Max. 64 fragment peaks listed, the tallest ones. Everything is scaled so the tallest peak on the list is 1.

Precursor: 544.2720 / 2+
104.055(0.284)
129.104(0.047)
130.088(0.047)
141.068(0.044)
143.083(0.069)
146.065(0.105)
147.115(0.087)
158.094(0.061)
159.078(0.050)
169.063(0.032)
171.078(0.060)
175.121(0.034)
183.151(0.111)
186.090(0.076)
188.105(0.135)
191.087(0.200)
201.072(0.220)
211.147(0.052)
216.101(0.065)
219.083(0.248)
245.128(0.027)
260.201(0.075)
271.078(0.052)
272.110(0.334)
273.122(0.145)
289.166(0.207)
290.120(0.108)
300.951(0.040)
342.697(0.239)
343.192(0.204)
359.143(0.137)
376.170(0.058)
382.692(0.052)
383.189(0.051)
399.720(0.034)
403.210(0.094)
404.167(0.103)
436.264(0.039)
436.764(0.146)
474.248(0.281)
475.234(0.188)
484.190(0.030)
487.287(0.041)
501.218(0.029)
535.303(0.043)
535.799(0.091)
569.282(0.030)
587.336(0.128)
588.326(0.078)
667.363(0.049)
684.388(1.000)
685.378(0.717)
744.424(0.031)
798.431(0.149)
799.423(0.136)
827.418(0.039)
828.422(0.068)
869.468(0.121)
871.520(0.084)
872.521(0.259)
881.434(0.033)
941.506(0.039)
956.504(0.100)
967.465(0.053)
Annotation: 175.12 y1 +R, 289.17 y3 +GG, 403.21 y4 +N, 474.25 y5 +A, 587.34 y6 +I, 684.39 y7 +P, 342.70 y7^2, 798.43 y8 +N, 399.72 y8^2, 869.47 y9 +A, 956.50 y10 +S, 219.08 b2 +MS, 290.12 b3 +A, 404.17 b4 +N, 501.22 b5 +P, 158.09 y1-NH3, 667.36 y7-NH3, 201.07 b2-H2O, 272.11 b3-H2O, 484.19 b5-NH3, 191.09 a2, 376.17 a4, 141.07 internal-SA-H2O, 159.08 internal-SA, 183.15 internal-PI-CO, 186.09 internal-AN, 211.15 internal-PI, 273.12 internal-SAN, 104.06 imm M
Leading candidate: MSANPIANGGR
Certainty: 0.90
Chemical formula: C43H74N16O15S | Calculated monoisotopic mass: 1086.5240 Da | Error: +5.0 ppm | Intensity explained: 57% | Backbone bonds with an ion: 9 of 10 | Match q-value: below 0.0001

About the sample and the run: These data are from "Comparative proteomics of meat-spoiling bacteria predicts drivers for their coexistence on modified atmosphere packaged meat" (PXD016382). Conditions of this sample: material: bacterial cells; medium: meat simulation medium; time: exponential growth phase. Proteolytic enzyme: trypsin. Fragment spectra were generated by HCD and measured on Q Exactive HF-X.